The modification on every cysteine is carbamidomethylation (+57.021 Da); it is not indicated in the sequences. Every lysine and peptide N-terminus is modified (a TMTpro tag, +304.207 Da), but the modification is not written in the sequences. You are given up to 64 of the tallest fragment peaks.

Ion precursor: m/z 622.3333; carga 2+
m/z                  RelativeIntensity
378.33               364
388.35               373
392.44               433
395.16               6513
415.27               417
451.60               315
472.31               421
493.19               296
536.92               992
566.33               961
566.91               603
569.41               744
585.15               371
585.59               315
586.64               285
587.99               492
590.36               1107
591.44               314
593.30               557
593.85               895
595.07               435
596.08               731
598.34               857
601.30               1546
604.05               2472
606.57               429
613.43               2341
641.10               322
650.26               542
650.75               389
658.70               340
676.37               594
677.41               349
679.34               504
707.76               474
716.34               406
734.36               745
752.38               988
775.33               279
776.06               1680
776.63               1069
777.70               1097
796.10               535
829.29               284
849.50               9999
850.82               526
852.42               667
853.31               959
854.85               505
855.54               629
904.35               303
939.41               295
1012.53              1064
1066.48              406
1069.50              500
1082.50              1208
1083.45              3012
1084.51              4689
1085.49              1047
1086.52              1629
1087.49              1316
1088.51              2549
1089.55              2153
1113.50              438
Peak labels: 395.16 is y3; 613.43 is precursor-H2O^2+; 716.34 is b4-H2O; 849.50 is b5; 852.42 is y7; 1012.53 is b6; 1069.50 is b7
Leading candidate: STLQDYGR
Confidence in the match: near certain
Modified residues: only the fixed ones | Theoretical neutral mass: 1242.6529 Da | Share of listed intensity explained: 31% | Backbone bonds with an ion: 4 of 7 | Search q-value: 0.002 | Neutral mass: 1242.652 Da

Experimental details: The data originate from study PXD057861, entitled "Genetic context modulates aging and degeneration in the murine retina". Taxon: Mus musculus. Experimental condition: material: retina; mixed conditions: nine mouse strains at 4, 12 and 18 months, both sexes, plus pooled carrier channel. The protease here was trypsin. Acquisition: CID on Orbitrap Eclipse. The fragment scans are low resolution (about ±0.5 m/z).